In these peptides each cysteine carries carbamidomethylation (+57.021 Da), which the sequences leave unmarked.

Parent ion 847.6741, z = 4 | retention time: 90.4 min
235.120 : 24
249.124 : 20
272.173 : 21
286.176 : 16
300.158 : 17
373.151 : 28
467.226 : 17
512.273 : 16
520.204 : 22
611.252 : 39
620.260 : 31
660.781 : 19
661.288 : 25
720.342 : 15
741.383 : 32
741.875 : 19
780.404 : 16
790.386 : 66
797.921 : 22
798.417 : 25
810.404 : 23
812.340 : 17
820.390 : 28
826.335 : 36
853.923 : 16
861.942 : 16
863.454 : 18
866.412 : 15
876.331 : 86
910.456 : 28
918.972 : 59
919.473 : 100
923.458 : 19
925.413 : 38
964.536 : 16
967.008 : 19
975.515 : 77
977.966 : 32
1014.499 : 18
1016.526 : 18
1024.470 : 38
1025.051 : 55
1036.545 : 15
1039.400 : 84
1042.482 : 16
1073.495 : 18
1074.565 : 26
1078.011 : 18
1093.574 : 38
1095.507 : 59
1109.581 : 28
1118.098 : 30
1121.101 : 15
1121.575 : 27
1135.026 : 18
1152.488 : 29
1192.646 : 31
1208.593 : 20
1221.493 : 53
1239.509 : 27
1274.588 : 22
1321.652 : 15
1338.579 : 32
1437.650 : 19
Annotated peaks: 286.176 (int(SVV)); 520.204 (b8^2+); 611.252 (b10-H2O^2+); 620.260 (b10^2+); 660.781 (b11-H2O^2+); 661.288 (b11-NH3^2+); 798.417 (y13^2+); 876.331 (b7); 919.473 (y15^2+); 967.008 (y16-H2O^2+); 1024.470 (b17-H2O^2+); 1039.400 (b8); 1093.574 (y9-NH3); 1152.488 (b9); 1221.493 (b10-H2O); 1239.509 (b10); 1274.588 (b11-CH4SO); 1338.579 (b11); 1437.650 (b12)
Rank 1: RM[Oxidation]PCAEDYLSVVLNQLCVLHEK[Trimethyl]TPVSDR, 30%

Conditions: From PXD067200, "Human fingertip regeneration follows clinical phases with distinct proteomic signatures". Material from Homo sapiens was analysed. The sample: material: wound fluid; clinical group: fingertip amputation wound; treatment: silicone finger cap. Cleaved with trypsin. Spectra from Q Exactive HF.